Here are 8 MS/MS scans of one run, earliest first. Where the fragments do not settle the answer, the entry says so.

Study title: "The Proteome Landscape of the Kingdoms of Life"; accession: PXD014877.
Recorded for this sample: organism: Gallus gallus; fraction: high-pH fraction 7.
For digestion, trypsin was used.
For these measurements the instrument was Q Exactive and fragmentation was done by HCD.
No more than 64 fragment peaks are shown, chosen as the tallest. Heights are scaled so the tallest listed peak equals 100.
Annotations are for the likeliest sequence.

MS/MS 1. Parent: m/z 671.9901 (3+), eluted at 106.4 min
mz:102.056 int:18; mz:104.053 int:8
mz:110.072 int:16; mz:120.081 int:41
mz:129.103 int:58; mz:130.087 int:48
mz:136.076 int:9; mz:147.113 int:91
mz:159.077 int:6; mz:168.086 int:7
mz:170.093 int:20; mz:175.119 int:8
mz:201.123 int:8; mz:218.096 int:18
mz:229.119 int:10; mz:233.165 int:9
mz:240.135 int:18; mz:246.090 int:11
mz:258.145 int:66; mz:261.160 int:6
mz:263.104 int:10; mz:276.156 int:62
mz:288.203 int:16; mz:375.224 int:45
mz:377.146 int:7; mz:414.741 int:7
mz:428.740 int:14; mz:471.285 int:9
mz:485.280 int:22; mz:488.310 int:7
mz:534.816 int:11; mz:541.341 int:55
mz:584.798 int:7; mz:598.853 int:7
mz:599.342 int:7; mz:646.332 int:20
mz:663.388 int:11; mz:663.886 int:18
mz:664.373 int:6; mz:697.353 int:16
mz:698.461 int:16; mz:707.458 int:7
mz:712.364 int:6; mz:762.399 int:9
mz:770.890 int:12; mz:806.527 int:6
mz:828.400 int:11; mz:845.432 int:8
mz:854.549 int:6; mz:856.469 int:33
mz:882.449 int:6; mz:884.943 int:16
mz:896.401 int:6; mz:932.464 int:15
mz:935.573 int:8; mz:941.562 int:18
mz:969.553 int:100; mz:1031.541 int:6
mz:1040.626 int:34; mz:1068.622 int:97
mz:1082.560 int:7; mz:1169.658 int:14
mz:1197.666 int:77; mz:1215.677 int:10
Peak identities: 175.119 (y1 +R) | 288.203 (y2 +I) | 845.432 (y6) | 932.464 (y7 +S) | 1031.541 (y8 +V) | 584.798 (y9++ +H) | 697.353 (y11++ +PQ) | 770.890 (y12++ +F) | 828.400 (y13++ +D) | 884.943 (y14++ +L) | 246.090 (b2 +NM) | 218.096 (a2) | 104.053 (imm(M)) | 110.072 (imm(H)) | 120.081 (imm(F))
Rank 1: NMLDFPQHVSPC[Carbamidomethyl]K[Carbamidomethyl]DIR, more likely than not

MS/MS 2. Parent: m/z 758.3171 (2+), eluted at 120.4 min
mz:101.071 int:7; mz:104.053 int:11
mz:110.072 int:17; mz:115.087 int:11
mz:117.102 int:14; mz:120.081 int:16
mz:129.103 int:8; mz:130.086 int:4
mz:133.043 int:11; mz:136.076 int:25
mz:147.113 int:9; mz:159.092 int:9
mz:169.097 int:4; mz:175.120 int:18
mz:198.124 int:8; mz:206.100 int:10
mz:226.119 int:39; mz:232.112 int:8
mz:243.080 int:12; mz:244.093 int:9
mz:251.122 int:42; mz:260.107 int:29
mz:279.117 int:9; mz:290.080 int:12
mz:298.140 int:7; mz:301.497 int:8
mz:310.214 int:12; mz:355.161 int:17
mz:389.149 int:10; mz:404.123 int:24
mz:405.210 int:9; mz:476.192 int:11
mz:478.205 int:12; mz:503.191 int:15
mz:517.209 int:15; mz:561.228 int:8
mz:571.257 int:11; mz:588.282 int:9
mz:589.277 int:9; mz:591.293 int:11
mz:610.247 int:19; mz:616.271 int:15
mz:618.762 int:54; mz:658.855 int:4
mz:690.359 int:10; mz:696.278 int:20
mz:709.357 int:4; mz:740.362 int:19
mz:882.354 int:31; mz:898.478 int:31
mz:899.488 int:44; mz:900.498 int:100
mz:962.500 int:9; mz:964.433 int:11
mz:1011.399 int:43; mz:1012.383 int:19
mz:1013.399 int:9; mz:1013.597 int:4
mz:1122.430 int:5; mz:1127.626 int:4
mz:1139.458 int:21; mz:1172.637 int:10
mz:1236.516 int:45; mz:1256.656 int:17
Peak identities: 175.120 (y1 +R) | 405.210 (y3 +TE) | 696.278 (y5 +C[Carbamidomethyl]M) | 882.354 (y6 +W) | 1011.399 (y7 +E) | 1139.458 (y8 +Q) | 1236.516 (y9 +P) | 618.762 (y9++) | 279.117 (b2 +MF) | 1122.430 (y8-NH3) | 561.228 (y8-H2O++) | 610.247 (y9-NH3++) | 251.122 (a2) | 355.161 (int. PQE) | 101.071 (imm(Q)) | 104.053 (imm(M)) | 120.081 (imm(F)) | 133.043 (imm(C(cam))) | 159.092 (imm(W))
Rank 1: MFPQEWC[Carbamidomethyl]MTER at M+1, almost certain
Source protein: Vacuolar protein sorting-associated protein 53 homolog (VPS53, Q5ZLD7) | Organism: Gallus gallus

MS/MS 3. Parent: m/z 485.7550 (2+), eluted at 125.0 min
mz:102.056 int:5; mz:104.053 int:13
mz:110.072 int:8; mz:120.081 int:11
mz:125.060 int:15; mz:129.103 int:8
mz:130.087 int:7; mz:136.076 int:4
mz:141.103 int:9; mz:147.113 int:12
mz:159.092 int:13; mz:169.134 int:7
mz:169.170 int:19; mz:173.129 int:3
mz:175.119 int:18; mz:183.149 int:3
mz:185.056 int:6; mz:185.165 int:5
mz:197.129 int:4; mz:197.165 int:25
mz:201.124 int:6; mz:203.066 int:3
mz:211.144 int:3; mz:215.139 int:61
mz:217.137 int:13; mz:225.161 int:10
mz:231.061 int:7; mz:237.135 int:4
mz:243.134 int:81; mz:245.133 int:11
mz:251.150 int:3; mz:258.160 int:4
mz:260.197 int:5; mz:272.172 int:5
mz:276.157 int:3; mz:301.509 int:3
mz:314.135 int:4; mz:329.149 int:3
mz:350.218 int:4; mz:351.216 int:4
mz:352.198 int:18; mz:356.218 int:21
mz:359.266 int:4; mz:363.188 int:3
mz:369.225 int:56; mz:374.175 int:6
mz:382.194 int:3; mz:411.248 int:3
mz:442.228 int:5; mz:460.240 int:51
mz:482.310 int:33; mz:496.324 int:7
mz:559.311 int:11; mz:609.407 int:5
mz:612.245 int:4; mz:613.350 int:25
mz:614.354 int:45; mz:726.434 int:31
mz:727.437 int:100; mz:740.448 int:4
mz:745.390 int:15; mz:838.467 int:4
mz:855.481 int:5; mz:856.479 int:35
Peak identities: 147.113 (y1 +K) | 260.197 (y2 +L) | 359.266 (y3 +V) | 496.324 (y4 +H) | 609.407 (y5 +I) | 740.448 (y6 +M) | 855.481 (y7 +D) | 231.061 (b2 +DD) | 612.245 (b5 +MIH) | 129.103 (y1-H2O) | 130.087 (y1-NH3) | 203.066 (a2) | 104.053 (imm(M)) | 110.072 (imm(H))
Rank 1: DDMIHVLK, highly likely
Source protein: T-complex protein 1 subunit gamma (CCT3, A0A8V1ACX6) | Organism: Gallus gallus

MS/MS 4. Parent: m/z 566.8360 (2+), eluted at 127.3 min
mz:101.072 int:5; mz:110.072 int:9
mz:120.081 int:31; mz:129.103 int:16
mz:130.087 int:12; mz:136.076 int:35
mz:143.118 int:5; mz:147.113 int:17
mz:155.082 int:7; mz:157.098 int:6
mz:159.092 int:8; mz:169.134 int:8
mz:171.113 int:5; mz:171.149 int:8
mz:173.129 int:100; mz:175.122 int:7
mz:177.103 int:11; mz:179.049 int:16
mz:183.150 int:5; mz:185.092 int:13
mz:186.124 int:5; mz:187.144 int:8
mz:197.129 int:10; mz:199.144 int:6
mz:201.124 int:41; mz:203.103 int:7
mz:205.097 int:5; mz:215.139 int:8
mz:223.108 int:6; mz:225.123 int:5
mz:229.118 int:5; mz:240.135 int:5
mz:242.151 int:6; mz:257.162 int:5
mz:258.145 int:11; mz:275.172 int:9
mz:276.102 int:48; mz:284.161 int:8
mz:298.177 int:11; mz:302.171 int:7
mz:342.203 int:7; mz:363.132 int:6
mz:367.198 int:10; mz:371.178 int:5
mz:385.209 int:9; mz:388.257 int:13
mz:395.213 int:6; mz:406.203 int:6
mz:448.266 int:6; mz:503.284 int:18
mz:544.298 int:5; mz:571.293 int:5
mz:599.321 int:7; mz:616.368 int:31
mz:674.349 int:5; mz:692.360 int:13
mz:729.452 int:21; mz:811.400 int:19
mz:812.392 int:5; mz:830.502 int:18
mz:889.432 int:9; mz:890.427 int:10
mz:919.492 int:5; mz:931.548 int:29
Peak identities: 147.113 (y1 +K) | 275.172 (y2 +Q) | 388.257 (y3 +L) | 503.284 (y4 +D) | 616.368 (y5 +I) | 729.452 (y6 +I) | 830.502 (y7 +T) | 931.548 (y8 +T) | 201.124 (b2 +SL) | 302.171 (b3 +T) | 129.103 (y1-H2O) | 130.087 (y1-NH3) | 257.162 (y2-H2O) | 258.145 (y2-NH3) | 284.161 (b3-H2O) | 385.209 (b4-H2O) | 173.129 (a2) | 185.092 (int. TT-H2O) | 187.144 (int. LT-CO) | 197.129 (int. LT-H2O) | 203.103 (int. TT) | 215.139 (int. LT) | 229.118 (int. ID) | 242.151 (int. LQ) | 342.203 (int. IID) | 101.072 (imm(Q))
Rank 1: SLTTIIDLQK at M+1, almost certain
Source protein: Uveal autoantigen with coiled-coil domains and ankyrin repeats (UACA, A0A8V0Z5Q3) | Organism: Gallus gallus

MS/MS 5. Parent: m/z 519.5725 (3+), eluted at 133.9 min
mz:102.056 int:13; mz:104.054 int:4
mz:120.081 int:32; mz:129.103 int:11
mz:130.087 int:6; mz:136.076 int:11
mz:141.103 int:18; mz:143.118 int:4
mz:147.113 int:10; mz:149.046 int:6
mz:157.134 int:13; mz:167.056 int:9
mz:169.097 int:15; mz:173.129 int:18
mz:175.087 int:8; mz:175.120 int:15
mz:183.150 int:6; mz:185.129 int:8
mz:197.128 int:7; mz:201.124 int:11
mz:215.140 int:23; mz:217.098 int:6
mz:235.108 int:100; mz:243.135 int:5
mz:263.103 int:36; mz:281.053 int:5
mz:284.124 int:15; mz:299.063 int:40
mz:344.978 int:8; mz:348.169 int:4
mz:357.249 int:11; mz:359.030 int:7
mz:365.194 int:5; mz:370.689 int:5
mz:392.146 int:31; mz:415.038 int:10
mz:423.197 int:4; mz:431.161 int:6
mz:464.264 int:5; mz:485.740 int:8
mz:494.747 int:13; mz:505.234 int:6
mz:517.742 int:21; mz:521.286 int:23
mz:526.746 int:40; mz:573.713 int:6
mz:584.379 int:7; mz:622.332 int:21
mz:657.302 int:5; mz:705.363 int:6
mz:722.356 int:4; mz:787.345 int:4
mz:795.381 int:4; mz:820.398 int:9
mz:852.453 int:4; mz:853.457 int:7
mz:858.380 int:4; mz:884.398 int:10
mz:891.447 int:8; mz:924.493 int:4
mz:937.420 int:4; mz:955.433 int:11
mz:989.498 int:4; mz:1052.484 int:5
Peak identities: 175.120 (y1 +R) | 365.194 (y2 +W[Trp->Kynurenin]) | 464.264 (y3 +V) | 521.286 (y4 +G) | 622.332 (y5 +T) | 884.398 (y7 +DM[Oxidation]) | 955.433 (y8 +A) | 1052.484 (y9 +P) | 526.746 (y9++) | 263.103 (b2 +DF) | 392.146 (b3 +E) | 505.234 (b4 +I) | 348.169 (y2-NH3) | 820.398 (y7-CH4SO) | 937.420 (y8-H2O) | 494.747 (y9-CH4SO++) | 517.742 (y9-H2O++) | 235.108 (a2) | 141.103 (int. PA-CO) | 169.097 (int. PA) | 215.140 (int. EI-CO) | 243.135 (int. EI) | 284.124 (int. PAD) | 431.161 (int. PADM[Oxidation]) | 102.056 (imm(E)) | 104.054 (imm(M)) | 120.081 (imm(F))
Rank 1: DFEIPADM[Oxidation]TGVW[Trp->Kynurenin]R, highly likely

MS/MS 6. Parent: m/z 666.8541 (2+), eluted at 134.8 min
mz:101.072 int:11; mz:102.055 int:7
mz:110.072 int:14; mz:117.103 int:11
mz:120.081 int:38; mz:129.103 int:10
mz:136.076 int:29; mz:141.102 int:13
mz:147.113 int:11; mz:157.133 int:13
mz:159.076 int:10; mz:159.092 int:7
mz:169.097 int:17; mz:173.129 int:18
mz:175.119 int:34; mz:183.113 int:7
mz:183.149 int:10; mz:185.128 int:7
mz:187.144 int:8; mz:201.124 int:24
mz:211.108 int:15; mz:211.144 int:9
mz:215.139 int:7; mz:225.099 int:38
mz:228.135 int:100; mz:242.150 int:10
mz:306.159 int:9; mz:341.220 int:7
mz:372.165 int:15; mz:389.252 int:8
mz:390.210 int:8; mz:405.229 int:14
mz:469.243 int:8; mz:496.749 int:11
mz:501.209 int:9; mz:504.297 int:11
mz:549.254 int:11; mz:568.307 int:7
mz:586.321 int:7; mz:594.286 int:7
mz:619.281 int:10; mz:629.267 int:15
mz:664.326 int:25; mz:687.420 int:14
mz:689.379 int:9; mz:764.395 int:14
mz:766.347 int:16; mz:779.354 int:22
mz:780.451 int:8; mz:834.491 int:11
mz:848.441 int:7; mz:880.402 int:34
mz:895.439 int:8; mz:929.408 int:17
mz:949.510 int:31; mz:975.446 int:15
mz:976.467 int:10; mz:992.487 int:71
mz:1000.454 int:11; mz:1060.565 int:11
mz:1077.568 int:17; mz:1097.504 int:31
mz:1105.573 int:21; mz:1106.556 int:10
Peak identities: 147.113 (y1 +K) | 594.286 (y5) | 764.395 (y7 +GL) | 895.439 (y8 +M) | 992.487 (y9 +P) | 496.749 (y9++) | 1105.573 (y10 +I) | 228.135 (b2 +VQ) | 341.220 (b3 +I) | 129.103 (y1-H2O) | 211.108 (b2-NH3) | 101.072 (imm(Q)) | 102.055 (imm(E)) | 120.081 (imm(F))
Rank 1: VQIPMGLEGNFK, almost certain

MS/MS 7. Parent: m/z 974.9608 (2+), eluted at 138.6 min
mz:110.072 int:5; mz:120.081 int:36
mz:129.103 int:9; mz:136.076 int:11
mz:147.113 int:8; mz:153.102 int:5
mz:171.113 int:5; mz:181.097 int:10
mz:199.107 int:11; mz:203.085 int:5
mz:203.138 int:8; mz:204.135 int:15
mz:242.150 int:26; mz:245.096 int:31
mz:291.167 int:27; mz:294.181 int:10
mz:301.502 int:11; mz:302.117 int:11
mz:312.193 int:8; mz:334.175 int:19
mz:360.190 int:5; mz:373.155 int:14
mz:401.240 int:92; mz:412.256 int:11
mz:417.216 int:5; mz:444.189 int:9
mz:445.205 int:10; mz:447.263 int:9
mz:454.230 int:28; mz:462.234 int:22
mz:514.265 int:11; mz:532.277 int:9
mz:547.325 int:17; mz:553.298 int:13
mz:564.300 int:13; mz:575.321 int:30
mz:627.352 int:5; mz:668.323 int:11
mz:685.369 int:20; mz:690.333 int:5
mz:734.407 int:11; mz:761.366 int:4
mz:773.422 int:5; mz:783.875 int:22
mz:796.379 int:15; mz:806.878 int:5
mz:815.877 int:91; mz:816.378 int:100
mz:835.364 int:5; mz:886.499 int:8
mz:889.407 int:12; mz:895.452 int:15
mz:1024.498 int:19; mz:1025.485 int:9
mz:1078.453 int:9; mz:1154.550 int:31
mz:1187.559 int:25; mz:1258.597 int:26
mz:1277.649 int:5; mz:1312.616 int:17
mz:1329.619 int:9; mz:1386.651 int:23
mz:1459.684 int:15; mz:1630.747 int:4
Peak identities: 147.113 (y1 +K) | 204.135 (y2 +G) | 291.167 (y3 +S) | 454.230 (y4 +Y) | 553.298 (y5 +V) | 668.323 (y6 +D) | 796.379 (y7 +Q) | 895.452 (y8 +V) | 1024.498 (y9 +E) | 1187.559 (y10 +Y) | 1258.597 (y11 +A) | 1386.651 (y13 +GA) | 1630.747 (y15 +PM[Oxidation]) | 815.877 (y15++) | 889.407 (y16++ +F) | 171.113 (b2 +LG) | 690.333 (b7) | 761.366 (b8 +A) | 129.103 (y1-H2O) | 1312.616 (y12-NH3) | 783.875 (y15-CH4SO++) | 153.102 (b2-H2O) | 302.117 (int. PM[Oxidation]G) | 373.155 (int. PM[Oxidation]GA) | 444.189 (int. PM[Oxidation]GAA) | 120.081 (imm(F)) | 136.076 (imm(Y)) | 816.378 (y15++ M+1)
Rank 1: LGFPM[Oxidation]GAAYEVQDVYSGK at M+1, almost certain
Source protein: Alpha-N-acetylgalactosaminidase (NAGA, Q90744) | Organism: Gallus gallus

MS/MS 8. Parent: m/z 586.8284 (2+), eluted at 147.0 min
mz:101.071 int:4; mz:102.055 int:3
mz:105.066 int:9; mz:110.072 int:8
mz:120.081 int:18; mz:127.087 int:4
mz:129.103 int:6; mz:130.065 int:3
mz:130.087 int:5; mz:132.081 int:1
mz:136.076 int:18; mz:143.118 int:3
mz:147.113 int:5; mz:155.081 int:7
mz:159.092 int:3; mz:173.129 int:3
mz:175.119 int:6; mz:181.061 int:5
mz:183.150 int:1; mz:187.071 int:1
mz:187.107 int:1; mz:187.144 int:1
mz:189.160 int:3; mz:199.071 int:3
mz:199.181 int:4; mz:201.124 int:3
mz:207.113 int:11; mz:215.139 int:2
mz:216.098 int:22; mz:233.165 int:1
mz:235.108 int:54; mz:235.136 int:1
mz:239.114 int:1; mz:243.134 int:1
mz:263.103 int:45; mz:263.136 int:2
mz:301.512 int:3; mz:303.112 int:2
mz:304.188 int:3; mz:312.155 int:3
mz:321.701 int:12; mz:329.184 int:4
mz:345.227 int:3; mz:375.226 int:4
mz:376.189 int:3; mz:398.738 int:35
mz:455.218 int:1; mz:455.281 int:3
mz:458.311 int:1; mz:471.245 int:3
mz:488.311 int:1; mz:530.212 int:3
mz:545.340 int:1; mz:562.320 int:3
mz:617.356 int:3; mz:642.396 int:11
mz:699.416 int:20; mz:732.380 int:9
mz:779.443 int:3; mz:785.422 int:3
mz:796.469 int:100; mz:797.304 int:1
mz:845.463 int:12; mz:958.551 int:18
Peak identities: 175.119 (y1 +R) | 345.227 (y3 +GI) | 458.311 (y4 +L) | 545.340 (y5 +S) | 642.396 (y6 +P) | 321.701 (y6++) | 699.416 (y7 +G) | 796.469 (y8 +P) | 398.738 (y8++) | 455.281 (y9++ +L) | 263.103 (b2 +DF) | 376.189 (b3 +L) | 779.443 (y8-NH3) | 235.108 (a2) | 127.087 (int. PG-CO) | 155.081 (int. PG) | 173.129 (int. SL-CO) | 201.124 (int. SL) | 120.081 (imm(F))
Rank 1: DFLPGPSLGIR at M+1, almost certain
Source protein: Transport and Golgi organization protein 1 homolog (MIA3, A0A8V0YZN6) | Organism: Gallus gallus